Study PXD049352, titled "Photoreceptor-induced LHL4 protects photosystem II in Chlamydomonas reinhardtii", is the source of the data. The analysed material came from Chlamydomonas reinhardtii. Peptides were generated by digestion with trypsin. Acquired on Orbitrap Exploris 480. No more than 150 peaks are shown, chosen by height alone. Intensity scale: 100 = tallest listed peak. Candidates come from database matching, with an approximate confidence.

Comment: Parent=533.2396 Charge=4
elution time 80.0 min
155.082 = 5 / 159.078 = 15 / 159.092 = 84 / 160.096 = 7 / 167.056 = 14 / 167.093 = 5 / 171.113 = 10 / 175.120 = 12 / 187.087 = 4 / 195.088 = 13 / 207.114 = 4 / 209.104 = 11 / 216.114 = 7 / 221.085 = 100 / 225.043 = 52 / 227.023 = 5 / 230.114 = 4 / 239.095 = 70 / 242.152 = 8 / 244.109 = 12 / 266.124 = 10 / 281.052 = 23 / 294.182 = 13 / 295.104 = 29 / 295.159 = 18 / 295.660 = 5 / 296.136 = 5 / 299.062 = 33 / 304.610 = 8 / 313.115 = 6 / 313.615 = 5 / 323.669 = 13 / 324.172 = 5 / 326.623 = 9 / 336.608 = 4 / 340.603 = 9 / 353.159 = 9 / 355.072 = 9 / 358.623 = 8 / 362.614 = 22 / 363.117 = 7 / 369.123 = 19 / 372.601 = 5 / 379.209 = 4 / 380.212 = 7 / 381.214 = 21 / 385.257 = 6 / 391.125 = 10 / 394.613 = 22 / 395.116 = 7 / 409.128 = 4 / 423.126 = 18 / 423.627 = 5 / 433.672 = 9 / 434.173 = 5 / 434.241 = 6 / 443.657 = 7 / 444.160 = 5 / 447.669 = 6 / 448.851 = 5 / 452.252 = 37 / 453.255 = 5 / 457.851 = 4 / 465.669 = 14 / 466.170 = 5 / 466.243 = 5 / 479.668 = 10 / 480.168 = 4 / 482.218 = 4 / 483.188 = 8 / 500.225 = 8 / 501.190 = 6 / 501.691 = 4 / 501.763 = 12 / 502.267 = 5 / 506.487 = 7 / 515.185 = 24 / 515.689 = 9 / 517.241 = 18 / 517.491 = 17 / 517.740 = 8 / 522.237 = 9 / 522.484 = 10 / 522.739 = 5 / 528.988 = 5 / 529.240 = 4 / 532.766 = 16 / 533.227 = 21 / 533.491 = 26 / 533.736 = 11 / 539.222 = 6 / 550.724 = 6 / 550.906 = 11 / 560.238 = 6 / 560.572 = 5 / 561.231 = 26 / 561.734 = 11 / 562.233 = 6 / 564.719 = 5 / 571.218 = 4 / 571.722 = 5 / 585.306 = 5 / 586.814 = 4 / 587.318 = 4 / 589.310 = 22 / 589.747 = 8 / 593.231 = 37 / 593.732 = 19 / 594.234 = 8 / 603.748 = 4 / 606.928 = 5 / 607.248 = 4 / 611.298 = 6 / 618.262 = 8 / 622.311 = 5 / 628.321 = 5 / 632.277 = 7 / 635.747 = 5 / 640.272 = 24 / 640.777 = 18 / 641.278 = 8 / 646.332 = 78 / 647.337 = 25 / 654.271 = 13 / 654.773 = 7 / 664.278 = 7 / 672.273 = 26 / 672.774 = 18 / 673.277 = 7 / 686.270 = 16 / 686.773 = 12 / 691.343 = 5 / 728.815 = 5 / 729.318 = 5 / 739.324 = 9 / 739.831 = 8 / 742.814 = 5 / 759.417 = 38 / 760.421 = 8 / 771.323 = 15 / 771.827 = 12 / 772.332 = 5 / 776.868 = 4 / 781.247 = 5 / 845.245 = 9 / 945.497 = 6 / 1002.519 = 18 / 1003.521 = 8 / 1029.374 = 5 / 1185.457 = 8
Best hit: TGAM(ox)NSGDGIAVGWLGHASFK with a calcium ion in place of two protons (+37.947 Da); the site is not settled
Match confidence: fairly confident
Competing matches: none found
From protein: Photosystem II CP47 reaction center protein (psbB, P37255)
Identified fragments:
159.09  imm W
646.33  y6+
759.42  y7+
452.25  y4+
647.34  y6+ M+1
589.31  y5+
381.21  y3+
517.24  p-CH4SO++++
1002.52  y9+
295.16  y5++
517.49  p-CH4SO++++ M+1
159.08  b2+
323.67  y6++
294.18  y2+
501.76  y9++
266.12  int. GHA
845.25  b9+
353.16  int. GHAS
517.74  p-CH4SO++++ M+2
242.15  int. GIA
760.42  y7+ M+1
1185.46  b13+
1003.52  y9+ M+1
160.10  imm W M+1
380.21  y7++
216.11  y6+++
434.24  y4-H2O+
945.50  y8+
453.26  y4+ M+1
502.27  y9++ M+1
295.66  y5++ M+1
628.32  y6-H2O+
781.25  b9-CH4SO+
296.14  int. HAS
1029.37  b11+
324.17  y6++ M+1
528.99  p-NH3++++
587.32  y11++ M+1
776.87  y15++
586.81  y11++
230.11  b3+
529.24  p-NH3++++ M+1
379.21  int. LGHA